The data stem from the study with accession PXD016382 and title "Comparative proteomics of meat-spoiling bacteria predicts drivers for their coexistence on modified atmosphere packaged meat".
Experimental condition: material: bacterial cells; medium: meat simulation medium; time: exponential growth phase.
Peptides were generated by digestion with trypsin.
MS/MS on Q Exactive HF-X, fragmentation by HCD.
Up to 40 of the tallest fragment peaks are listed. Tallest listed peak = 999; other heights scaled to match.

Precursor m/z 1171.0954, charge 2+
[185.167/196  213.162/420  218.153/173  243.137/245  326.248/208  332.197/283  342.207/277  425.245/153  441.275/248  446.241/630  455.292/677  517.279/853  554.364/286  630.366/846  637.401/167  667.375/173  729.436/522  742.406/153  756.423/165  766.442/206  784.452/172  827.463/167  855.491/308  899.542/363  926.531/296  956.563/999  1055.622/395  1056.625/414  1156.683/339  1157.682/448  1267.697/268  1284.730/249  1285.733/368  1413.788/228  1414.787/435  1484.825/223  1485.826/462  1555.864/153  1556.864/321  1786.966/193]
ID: SYLNFFEHQFLPAVDDAVTK
Confidence: 0.60
Neutral mass: 2340.176 Da
Peak identities: nothing assigned